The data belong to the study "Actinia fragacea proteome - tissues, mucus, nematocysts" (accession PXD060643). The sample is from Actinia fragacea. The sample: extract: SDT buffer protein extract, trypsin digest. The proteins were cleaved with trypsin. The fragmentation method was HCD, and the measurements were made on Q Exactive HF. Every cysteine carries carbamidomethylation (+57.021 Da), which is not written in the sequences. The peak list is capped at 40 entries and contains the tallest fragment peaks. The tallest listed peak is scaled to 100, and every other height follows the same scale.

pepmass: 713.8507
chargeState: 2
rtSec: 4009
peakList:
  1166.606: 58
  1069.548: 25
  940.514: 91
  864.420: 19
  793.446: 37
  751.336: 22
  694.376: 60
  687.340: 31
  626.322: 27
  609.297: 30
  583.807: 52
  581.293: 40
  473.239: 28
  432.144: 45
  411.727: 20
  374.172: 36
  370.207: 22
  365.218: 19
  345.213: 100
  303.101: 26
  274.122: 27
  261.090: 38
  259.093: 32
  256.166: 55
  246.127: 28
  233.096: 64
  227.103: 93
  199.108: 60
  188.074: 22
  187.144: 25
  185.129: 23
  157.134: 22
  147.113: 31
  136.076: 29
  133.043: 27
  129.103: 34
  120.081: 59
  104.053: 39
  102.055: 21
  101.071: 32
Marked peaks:
147.113,y1 +K
365.218,y3 +FA
581.293,y5 +TD
694.376,y6 +I
793.446,y7 +V
940.514,y8 +F
1069.548,y9 +E
1166.606,y10 +P
583.807,y10(2+)
261.090,b2 +ME
129.103,y1-H2O
233.096,a2
374.172,internal PEF
473.239,internal PEFV
102.055,Imm-E
104.053,Imm-M
120.081,Imm-F
Candidates: {"MEPEFVITDFAK": "99%"}
Molecular formula: C66H99N13O20S; Error: +1.3 ppm; Explained intensity: 47%; Cleavages seen: 8 of 11; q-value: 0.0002; Protein match: E1 ubiquitin-activating enzyme (LOC116294644, A0A6P8HP33); Neutral mass: 1425.687 Da; Order not shown by the fragments: M1-E2, T8-D9, F10-A11